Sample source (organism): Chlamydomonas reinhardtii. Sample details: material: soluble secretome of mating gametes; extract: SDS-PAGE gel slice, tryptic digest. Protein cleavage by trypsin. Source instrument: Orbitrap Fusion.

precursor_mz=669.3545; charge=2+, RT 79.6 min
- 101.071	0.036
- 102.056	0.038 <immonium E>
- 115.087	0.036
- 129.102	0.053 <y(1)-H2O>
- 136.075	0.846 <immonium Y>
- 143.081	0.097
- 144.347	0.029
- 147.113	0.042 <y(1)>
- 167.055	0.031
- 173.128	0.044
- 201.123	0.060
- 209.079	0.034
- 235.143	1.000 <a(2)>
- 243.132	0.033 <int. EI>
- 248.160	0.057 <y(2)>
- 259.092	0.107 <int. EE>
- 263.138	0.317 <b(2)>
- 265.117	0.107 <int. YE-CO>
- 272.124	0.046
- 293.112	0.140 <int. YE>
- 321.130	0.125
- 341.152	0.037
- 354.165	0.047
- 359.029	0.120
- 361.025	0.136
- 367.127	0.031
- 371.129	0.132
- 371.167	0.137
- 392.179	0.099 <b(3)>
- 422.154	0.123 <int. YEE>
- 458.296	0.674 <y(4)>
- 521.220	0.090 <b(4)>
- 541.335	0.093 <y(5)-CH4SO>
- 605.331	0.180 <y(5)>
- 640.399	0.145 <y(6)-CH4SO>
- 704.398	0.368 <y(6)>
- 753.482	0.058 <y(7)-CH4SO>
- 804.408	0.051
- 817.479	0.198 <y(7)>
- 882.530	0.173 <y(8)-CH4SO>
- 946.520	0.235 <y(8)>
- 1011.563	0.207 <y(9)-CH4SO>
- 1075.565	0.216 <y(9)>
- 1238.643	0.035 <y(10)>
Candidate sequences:
- VYEEIVM[+15.9949]PLTK: 99%
Modified residues: oxidation on M7 | Intensity explained: 82% | Cleavages seen: 9 of 10 | Protein match: chorismate mutase (CHLRE_03g155200v5, A8J7L1) | Residues: 287-297 | Species: Chlamydomonas reinhardtii | Observed mass: 1336.694 Da